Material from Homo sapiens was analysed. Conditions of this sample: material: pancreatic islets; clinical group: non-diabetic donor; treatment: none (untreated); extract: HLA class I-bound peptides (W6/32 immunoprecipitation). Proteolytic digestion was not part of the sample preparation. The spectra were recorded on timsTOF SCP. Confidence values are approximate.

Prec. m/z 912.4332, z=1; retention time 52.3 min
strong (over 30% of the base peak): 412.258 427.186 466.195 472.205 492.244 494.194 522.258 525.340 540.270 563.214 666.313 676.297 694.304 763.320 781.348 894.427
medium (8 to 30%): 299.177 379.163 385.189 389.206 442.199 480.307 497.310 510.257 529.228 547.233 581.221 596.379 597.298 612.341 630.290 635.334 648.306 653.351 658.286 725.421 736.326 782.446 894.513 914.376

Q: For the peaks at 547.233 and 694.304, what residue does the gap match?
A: A residue mass of 147.068, that of phenylalanine (F), matches the observed gap of 147.071.

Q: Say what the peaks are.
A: 379.163 (int SSGF) | 472.205 (b5-H2O) | 492.244 (y5-H2O) | 510.257 (y5) | 529.228 (b6-H2O) | 547.233 (b6) | 597.298 (y6) | 666.313 (a7) | 676.297 (b7-H2O) | 694.304 (b7) | 763.320 (b8-H2O) | 781.348 (b8) | 894.427 (p-H2O)

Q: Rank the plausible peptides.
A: SLDSSGFSL
Probability correct: 95%
Next best: nothing close

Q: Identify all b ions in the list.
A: b6, b7 and b8.

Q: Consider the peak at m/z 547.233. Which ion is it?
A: m/z 547.233 = b6; the first 6 residues (SLDSSG), charge 1+.